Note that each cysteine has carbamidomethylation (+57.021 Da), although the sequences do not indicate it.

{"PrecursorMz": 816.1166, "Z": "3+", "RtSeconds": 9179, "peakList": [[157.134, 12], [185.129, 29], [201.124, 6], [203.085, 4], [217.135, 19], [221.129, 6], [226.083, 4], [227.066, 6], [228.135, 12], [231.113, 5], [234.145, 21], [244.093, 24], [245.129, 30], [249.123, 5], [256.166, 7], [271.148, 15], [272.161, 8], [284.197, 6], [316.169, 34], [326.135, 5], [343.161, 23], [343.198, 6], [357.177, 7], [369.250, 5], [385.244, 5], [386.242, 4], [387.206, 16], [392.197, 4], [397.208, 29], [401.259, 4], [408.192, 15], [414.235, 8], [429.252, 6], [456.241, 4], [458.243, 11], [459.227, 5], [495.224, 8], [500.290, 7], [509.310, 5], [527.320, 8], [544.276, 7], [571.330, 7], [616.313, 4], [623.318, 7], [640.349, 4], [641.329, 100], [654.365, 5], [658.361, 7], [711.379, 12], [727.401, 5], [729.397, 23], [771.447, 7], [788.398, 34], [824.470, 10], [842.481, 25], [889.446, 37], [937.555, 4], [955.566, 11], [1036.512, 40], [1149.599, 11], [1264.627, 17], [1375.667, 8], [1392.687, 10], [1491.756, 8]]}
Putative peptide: IAMLAATGLIVQDLFTFPFYSK
Confidence in the match: 99%
PTMs: none
Chemical formula: C118H180N24O30S
Calculated mass: 2445.3018 Da
Mass error: +10.7 ppm
Share of listed intensity explained: 85%
Bonds covered: 18 of 21
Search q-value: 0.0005
Neutral mass: 2445.328 Da
Annotated peaks: 234.145 y2; 397.208 y3; 544.276 y4; 641.329 y5; 788.398 y6; 889.446 y7; 1036.512 y8; 1149.599 y9; 1264.627 y10; 1392.687 y11; 1491.756 y12; 185.129 b2; 316.169 b3; 429.252 b4; 500.290 b5; 571.330 b6; 729.397 b8; 842.481 b9; 955.566 b10; 623.318 y5-H2O; 1375.667 y11-NH3; 654.365 b7-H2O; 824.470 b9-H2O; 937.555 b10-H2O; 157.134 a2; 401.259 a4; 203.085 int AM; 217.135 int FP-CO; 221.129 int FT-CO; 228.135 int VQ; 231.113 int FT-H2O; 244.093 int QD; 245.129 int FP; 249.123 int FT; 256.166 int LAA; 272.161 int TGL; 284.197 int GLI; 343.161 int VQD; 343.198 int ATGL; 357.177 int QDL; 385.244 int TGLI; 387.206 int AMLA; 392.197 int FPF; 408.192 int PFY; 495.224 int PFYS

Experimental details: Proteins were cut into peptides with trypsin. Note that the instrument was Q Exactive.